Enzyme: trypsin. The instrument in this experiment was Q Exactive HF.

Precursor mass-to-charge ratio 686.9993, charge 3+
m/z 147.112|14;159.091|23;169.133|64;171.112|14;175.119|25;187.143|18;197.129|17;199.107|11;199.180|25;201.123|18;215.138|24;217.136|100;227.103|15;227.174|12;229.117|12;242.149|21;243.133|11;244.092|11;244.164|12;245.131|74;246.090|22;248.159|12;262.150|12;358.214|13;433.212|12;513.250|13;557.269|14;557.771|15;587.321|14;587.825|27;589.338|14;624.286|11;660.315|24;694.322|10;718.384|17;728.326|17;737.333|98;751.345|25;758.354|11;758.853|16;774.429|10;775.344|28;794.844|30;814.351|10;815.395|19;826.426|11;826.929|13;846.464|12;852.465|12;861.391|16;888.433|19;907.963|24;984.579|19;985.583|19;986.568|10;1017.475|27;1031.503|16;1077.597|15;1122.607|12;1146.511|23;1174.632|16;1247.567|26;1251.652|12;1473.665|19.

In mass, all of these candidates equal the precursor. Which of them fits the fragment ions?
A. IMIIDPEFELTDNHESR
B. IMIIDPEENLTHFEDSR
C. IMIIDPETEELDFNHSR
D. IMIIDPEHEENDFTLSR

The peptide is IMIIDPETEELDFNHSR (C). b and y ions matched in the spectrum: 9 for A, 9 for B, 15 for C and 9 for D.

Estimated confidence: 0.99
Peak identities: 175.119 = y1; 199.107 = int PE-CO; 199.180 = int II-CO; 201.123 = int ID-CO; 215.138 = int EL-CO; 217.136 = a2; 227.103 = int PE; 227.174 = int II; 229.117 = int ID; 243.133 = int EL; 245.131 = b2; 262.150 = y2; 358.214 = b3; 513.250 = y4; 624.286 = y10^2; 660.315 = y5; 728.326 = y12-H2O^2; 737.333 = y12^2; 775.344 = y6; 794.844 = y13^2; 888.433 = y7; 1017.475 = y8; 1146.511 = y9; 1247.567 = y10; 1473.665 = y12